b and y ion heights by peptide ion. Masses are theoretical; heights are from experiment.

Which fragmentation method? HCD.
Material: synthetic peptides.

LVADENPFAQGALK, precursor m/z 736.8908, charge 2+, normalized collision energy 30
[
147.113(6) "y1";
213.160(68) "b2";
260.197(4) "y2";
284.197(14) "b3";
388.255(18) "y4";
399.224(10) "b4";
416.240(10) "y8++";
516.314(17) "y5";
587.351(20) "y6";
642.309(5) "b6";
734.420(9) "y7";
831.472(100) "y8";
945.515(32) "y9";
957.468(6) "b9";
1074.558(17) "y10";
1189.585(20) "y11";
1260.622(49) "y12"
]

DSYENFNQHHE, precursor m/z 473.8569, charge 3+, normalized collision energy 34
[
148.060(65) "y1";
203.066(68) "b2";
275.622(1) "y4++";
285.119(100) "y2";
332.644(14) "y5++";
366.130(2) "b3";
406.178(39) "y6++";
422.178(76) "y3";
463.199(60) "y7++";
495.172(2) "b4";
527.720(48) "y8++";
550.237(23) "y4";
609.252(26) "y9++";
652.768(3) "y10++";
664.280(63) "y5";
811.348(33) "y6";
925.391(33) "y7";
1054.434(9) "y8"
]

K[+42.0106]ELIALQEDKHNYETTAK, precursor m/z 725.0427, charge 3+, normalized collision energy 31
[
147.113(10) "y1";
218.150(11) "y2";
300.155(73) "b2";
319.198(7) "y3";
413.239(54) "b3";
420.245(12) "y4";
482.230(4) "y8++";
484.277(4) "b8++";
526.324(4) "b4";
546.278(9) "y9++";
549.288(4) "y5";
597.361(4) "b5";
603.791(2) "y10++";
668.312(4) "y11++";
712.351(8) "y6";
732.342(14) "y12++";
788.884(39) "y13++";
824.402(99) "y14++";
826.394(12) "y7";
880.944(71) "y15++";
937.486(100) "y16++";
963.453(25) "y8";
1002.008(27) "y17++";
1091.548(8) "y9";
1206.575(7) "y10";
1335.618(7) "y11";
1463.676(4) "y12"
]

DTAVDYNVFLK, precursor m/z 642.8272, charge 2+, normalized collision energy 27
[
147.113(20) "y1";
217.082(26) "b2";
260.197(9) "y2";
288.119(41) "b3";
387.187(10) "b4";
407.265(30) "y3";
502.214(6) "b5";
506.334(6) "y4";
620.377(7) "y5";
783.440(28) "y6";
878.389(5) "b8";
898.467(100) "y7";
997.535(66) "y8";
1068.572(47) "y9"
]

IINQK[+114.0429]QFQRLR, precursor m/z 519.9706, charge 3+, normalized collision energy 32
[
175.119(3) "y1";
227.175(4) "b2";
424.248(2) "y6++";
545.317(6) "y7++";
609.347(11) "y8++";
666.368(100) "y9++";
722.910(36) "y10++"
]

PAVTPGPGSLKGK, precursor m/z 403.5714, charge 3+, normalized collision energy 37
[
147.113(17) "y1";
169.097(100) "b2";
204.134(40) "y2";
266.676(2) "y5++";
268.166(53) "b3";
332.229(37) "y3";
343.713(28) "y7++";
369.213(65) "b4";
372.224(5) "y8++";
420.751(11) "y9++";
445.313(11) "y4";
466.266(2) "b5";
523.287(14) "b6";
532.345(18) "y5";
589.367(56) "y6";
686.420(27) "y7";
743.441(28) "y8";
840.494(10) "y9";
941.541(1) "y10"
]

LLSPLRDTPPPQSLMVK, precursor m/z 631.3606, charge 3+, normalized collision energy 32
[
147.113(13) "y1";
227.175(40) "b2";
246.181(11) "y2";
314.207(9) "b3";
377.222(9) "y3";
398.240(2) "b7++";
401.728(3) "y7++";
448.764(2) "b8++";
450.255(14) "y8++";
490.306(4) "y4";
497.290(2) "b9++";
498.781(15) "y9++";
577.338(7) "y5";
684.869(1) "y12++";
705.396(4) "y6";
741.411(2) "y13++";
789.937(27) "y14++";
795.472(3) "b7";
802.449(35) "y7";
833.453(100) "y15++";
889.995(15) "y16++";
896.520(18) "b8";
899.502(27) "y8";
996.555(9) "y9";
1097.602(1) "y10"
]

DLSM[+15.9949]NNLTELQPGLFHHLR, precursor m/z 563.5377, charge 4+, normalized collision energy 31
[
175.119(8) "y1";
229.118(12) "b2";
281.664(1) "y4++";
288.203(6) "y2";
316.150(1) "b3";
326.187(5) "y8+++";
355.198(2) "y5++";
411.740(2) "y6++";
425.262(11) "y3";
440.251(8) "y7++";
488.777(100) "y8++";
552.807(2) "y9++";
562.321(14) "y4";
609.349(9) "y10++";
673.870(13) "y11++";
691.272(18) "b6";
709.389(13) "y5";
724.394(21) "y12++";
780.936(2) "y13++";
822.473(2) "y6";
879.495(11) "y7";
894.979(1) "y15++";
976.548(63) "y8";
1104.606(5) "y9"
]

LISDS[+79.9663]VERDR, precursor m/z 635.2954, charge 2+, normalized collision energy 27
[
175.119(53) "y1";
227.175(34) "b2";
290.146(8) "y2";
337.683(11) "y5++";
421.182(24) "y6++";
429.234(7) "b4";
446.247(11) "y3";
522.211(100) "y8++";
575.290(9) "y4";
578.753(38) "y9++";
674.358(9) "y5";
841.356(23) "y6";
1043.415(30) "y8";
1095.472(33) "b9"
]